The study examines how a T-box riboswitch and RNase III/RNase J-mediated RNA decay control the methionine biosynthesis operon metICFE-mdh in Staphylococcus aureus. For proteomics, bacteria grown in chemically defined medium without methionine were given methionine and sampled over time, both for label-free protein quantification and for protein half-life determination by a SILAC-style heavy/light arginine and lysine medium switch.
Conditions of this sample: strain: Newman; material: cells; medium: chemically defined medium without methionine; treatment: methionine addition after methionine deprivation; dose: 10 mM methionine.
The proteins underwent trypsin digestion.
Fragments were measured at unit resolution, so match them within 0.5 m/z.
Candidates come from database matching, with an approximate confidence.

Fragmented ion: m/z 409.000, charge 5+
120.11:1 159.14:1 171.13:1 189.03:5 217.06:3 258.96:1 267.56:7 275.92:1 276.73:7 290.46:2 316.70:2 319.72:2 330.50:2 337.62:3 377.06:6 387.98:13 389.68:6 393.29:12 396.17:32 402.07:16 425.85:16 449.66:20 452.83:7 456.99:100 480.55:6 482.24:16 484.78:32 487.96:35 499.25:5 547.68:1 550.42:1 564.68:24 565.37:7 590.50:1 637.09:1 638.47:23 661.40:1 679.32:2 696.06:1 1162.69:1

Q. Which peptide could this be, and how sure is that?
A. DTNK[+8.0142]IDAFMEHVFYHR[+10.0083] - 99%

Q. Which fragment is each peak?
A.
F immonium 120.11
a2 189.03
b2 217.06
y8+++ 377.06
y9+++ or y6-H2O++ 425.85
y10+++ 449.66
b8++ 456.99
y11-H2O+++ or y11-NH3+++ 482.24
y11+++ 487.96
y7++ 499.25
y8++ 564.68
y9++ 638.47

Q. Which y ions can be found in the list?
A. y7, y8, y9, y10 and y11.

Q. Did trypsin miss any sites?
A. None were missed.

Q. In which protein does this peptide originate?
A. Glucose-6-phosphate 1-dehydrogenase (zwf, A0A0H3KGM7), residues 72 to 87.